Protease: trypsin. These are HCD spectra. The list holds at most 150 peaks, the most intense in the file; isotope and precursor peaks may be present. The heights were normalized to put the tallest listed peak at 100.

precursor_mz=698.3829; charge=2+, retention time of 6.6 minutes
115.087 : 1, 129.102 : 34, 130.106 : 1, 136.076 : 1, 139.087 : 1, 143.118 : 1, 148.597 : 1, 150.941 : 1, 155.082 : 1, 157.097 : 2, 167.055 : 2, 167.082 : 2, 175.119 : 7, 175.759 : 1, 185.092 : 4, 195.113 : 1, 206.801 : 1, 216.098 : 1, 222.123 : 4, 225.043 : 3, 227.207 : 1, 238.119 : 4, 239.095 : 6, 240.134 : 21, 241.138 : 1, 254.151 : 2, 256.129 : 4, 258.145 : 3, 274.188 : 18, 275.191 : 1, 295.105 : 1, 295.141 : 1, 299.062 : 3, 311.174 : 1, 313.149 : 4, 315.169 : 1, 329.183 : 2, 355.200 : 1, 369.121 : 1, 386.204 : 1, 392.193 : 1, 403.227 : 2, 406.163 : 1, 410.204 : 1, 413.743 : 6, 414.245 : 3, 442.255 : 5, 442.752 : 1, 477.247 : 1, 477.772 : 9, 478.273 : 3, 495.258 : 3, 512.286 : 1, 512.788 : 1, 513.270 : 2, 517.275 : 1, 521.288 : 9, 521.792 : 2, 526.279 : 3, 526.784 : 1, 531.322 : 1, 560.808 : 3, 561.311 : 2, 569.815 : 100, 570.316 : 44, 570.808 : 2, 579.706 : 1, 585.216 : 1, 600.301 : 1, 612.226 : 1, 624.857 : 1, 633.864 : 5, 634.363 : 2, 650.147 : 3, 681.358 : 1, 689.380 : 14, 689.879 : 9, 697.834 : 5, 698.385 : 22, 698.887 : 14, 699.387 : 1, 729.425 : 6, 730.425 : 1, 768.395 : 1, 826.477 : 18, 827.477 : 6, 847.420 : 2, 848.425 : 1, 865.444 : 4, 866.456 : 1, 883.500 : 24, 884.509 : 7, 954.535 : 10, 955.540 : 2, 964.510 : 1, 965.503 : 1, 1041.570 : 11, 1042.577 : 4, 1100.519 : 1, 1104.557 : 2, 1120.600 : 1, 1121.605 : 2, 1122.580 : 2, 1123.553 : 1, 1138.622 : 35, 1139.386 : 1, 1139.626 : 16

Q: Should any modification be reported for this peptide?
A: No reportable modification.

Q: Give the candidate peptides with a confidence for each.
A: EKPSAGPPTKEVR
Assignment confidence: almost certain
Next best: none

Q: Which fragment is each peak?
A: 175.119 y1, 274.188 y2, 403.227 y3, 531.322 y4, 729.425 y6, 826.477 y7, 413.743 y7^2, 883.500 y8, 442.255 y8^2, 954.535 y9, 477.772 y9^2, 1041.570 y10, 521.288 y10^2, 1138.622 y11, 569.815 y11^2, 633.864 y12^2, 258.145 b2, 355.200 b3, 513.270 b5, 865.444 b9, 1122.580 b11, 386.204 y3-NH3, 512.286 y10-H2O^2, 1121.605 y11-NH3, 560.808 y11-H2O^2, 624.857 y12-H2O^2, 240.134 b2-H2O, 495.258 b5-H2O, 689.380 p-H2O^2, 698.385 p^2, 155.082 int. GP, 157.097 int. PS-CO, 167.082 int. PS-H2O, 185.092 int. PS, 195.113 int. PP, 216.098 int. SAG, 238.119 int. PSA-H2O, 256.129 int. PSA, 313.149 int. PSAG, 410.204 int. PSAGP, 241.138 b2-H2O 13C, 275.191 y2 13C, 414.245 y7^2 13C, 442.752 y8^2 13C, 478.273 y9^2 13C, 512.788 y10-H2O^2 13C, 521.792 y10^2 13C, 561.311 y11-H2O^2 13C, 570.316 y11^2 13C, 634.363 y12^2 13C, 689.879 p-H2O^2 13C, 698.887 p^2 13C, 699.387 p^2 13C2, 730.425 y6 13C, 827.477 y7 13C, 884.509 y8 13C, 955.540 y9 13C, 1042.577 y10 13C, 1139.626 y11 13C

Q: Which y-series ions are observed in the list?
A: y1, y2, y3, y4, y6, y7, y8, y9, y10, y11 and y12.

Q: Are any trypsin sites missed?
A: The sequence shows 1: after K10.

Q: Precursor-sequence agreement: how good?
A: Using the theoretical m/z of 698.3832, one obtains an error of -0.4 ppm.

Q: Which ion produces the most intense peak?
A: The peak at m/z 569.815 is y11^2: the last 11 residues (PSAGPPTKEVR), charge 2+.